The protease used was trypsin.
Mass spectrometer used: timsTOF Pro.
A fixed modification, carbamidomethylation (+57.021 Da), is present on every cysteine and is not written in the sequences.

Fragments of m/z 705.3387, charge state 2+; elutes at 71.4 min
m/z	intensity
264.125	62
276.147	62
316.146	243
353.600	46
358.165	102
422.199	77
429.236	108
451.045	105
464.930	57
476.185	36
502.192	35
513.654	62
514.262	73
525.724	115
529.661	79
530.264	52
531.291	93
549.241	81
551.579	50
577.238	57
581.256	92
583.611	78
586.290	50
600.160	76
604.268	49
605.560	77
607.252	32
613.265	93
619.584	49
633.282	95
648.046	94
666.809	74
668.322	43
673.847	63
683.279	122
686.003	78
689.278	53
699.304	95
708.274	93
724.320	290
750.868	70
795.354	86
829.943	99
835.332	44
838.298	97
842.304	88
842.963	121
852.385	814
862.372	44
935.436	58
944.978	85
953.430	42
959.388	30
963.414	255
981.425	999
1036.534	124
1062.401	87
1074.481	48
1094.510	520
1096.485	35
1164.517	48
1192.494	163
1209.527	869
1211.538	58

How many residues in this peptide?
Residues: 12.

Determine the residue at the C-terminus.
Lysine, K.

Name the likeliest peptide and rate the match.
SLDIEGADFWEK - 90%

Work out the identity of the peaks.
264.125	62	none
276.147	62	none
316.146	243	b3+
353.600	46	none
358.165	102	none
422.199	77	none
429.236	108	b4+
451.045	105	none
464.930	57	none
476.185	36	none
502.192	35	none
513.654	62	none
514.262	73	none
525.724	115	none
529.661	79	none
530.264	52	none
531.291	93	none
549.241	81	none
551.579	50	none
577.238	57	none
581.256	92	none
583.611	78	none
586.290	50	none
600.160	76	none
604.268	49	none
605.560	77	none
607.252	32	none
613.265	93	none
619.584	49	none
633.282	95	none
648.046	94	none
666.809	74	none
668.322	43	b7-H2O+
673.847	63	none
683.279	122	none
686.003	78	none
689.278	53	none
699.304	95	none
708.274	93	none
724.320	290	y5+
750.868	70	none
795.354	86	y6+
829.943	99	none
835.332	44	none
838.298	97	none
842.304	88	none
842.963	121	none
852.385	814	y7+
862.372	44	none
935.436	58	none
944.978	85	none
953.430	42	none
959.388	30	none
963.414	255	y8-H2O+
981.425	999	y8+
1036.534	124	none
1062.401	87	none
1074.481	48	none
1094.510	520	y9+
1096.485	35	none
1164.517	48	none
1192.494	163	y10-NH3+
1209.527	869	y10+
1211.538	58	none